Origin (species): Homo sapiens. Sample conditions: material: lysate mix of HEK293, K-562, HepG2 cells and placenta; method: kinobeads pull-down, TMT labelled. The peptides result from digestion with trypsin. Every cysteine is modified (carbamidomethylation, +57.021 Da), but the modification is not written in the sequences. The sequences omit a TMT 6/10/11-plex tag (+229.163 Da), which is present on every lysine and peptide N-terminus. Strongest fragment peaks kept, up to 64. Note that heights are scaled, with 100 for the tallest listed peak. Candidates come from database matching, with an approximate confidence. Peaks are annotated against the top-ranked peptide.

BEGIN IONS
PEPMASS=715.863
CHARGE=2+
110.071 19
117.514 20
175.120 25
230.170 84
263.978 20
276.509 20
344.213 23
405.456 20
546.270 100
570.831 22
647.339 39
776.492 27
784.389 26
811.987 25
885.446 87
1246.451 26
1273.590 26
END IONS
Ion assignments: 110.071 [imm(H)], 175.120 [y1], 230.170 [whole tag], 344.213 [b1], 546.270 [b3], 647.339 [y7], 784.389 [b5], 885.446 [y9]
Ranking: {"NSDTHGTLGSGR": 0.90}
Mods: only the fixed ones
Theoretical neutral mass: 1429.7113 Da
Matched intensity: 66%
Source protein: MAP/microtubule affinity-regulating kinase 4 (MARK4, Q96L34)
Taxon: Homo sapiens
Measured neutral mass: 1429.711 Da
Stretches of unproven order: S2-D3, T4-H5, G6-G11